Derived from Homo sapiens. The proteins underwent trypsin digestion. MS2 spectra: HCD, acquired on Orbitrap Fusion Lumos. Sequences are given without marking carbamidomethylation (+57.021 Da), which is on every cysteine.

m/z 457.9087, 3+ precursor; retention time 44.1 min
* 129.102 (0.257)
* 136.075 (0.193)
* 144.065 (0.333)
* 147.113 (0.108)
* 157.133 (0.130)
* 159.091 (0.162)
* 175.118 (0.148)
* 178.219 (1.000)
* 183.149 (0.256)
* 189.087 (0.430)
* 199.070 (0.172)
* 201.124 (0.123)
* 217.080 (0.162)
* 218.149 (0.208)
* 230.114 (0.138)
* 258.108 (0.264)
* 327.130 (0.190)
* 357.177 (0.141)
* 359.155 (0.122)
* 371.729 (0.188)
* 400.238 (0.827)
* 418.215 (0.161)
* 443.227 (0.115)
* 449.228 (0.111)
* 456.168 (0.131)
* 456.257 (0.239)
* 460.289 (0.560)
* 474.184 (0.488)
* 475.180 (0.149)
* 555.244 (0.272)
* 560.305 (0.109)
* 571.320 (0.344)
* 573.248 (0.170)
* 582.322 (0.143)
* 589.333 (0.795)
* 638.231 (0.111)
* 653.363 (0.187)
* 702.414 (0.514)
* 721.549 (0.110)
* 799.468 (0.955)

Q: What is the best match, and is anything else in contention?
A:
#1 DTQEVPLEK[GG]AK [0.99]

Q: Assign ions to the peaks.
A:
ion	m/z
y6	799.468
y6²⁺	400.238
y4	589.333
y3	460.289
y5	702.414
b4	474.184
a2	189.087
y4-H2O	571.320
b5-H2O	555.244
internal QE	258.108
y1-H2O	129.102
y2	218.149
b3-H2O	327.130
internal PLEK[GG]A	653.363
b2-H2O	199.070
b5	573.248
b2	217.080
internal PLEK[GG]	582.322
internal QEV	357.177
internal TQ	230.114
b4-H2O	456.168
y2-NH3	201.124
internal TQE	359.155
internal EK[GG]A	443.227
y1	147.113

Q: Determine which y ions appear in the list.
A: y1, y2, y3, y4, y5 and y6.

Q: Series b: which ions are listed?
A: b2, b4 and b5.

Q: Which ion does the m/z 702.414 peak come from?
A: m/z 702.414 corresponds to y5, i.e. the last 5 residues (LEKAK), charge 1+.

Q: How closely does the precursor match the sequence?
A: We calculate m/z 457.9087, so the error is +0.1 ppm.